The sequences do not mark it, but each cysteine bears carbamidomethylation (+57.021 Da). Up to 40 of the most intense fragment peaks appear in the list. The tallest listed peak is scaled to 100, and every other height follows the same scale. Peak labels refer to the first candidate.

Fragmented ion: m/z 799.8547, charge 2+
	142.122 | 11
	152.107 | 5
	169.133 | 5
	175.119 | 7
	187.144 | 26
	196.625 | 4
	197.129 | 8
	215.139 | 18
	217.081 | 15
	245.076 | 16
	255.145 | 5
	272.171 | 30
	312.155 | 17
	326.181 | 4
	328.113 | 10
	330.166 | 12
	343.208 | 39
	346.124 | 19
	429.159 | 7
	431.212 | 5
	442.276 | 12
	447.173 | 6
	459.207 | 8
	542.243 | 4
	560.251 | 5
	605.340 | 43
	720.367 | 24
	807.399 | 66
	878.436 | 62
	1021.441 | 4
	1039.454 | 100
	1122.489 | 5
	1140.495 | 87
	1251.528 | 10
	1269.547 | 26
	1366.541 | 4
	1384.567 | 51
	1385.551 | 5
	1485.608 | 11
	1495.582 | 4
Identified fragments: no assignments
Sequences that fit: none found

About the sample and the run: This one is from Sordaria macrospora. Sample conditions: strain: R19027 (wild type); genotype: wild type; genome: PRJNA391581; material: mycelium; time: 7 days; medium: BMM liquid medium; method: trypsin digestion, pH 8. Digested with trypsin.